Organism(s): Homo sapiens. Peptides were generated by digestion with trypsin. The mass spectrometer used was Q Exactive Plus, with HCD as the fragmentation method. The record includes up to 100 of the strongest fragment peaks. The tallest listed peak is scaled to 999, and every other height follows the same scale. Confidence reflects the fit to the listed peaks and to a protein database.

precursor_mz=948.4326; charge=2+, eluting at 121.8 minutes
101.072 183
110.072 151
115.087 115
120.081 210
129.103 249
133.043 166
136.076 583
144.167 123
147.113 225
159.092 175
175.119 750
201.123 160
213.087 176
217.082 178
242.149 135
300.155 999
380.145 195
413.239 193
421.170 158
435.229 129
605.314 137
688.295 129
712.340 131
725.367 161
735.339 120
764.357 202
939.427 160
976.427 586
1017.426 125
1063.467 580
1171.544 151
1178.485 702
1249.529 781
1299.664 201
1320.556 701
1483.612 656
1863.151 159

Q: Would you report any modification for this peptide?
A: Yes, the following: carbamidomethylation on C13.

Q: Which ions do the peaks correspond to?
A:
F immonium: 120.08
C(cam) immonium: 133.04
Y immonium: 136.08
y1: 175.12
internal PD: 213.09
b3: 300.16
b4: 413.24
internal YAAD: 421.17
y6: 764.36
prec-H2O++: 939.43
y8: 976.43
y9: 1063.47
y10: 1178.49
y11: 1249.53
y12: 1320.56
y13: 1483.61

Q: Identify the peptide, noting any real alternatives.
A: ADLLYAADSPDFC[Carbamidomethyl]APNR - 0.99

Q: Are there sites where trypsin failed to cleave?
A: No, none.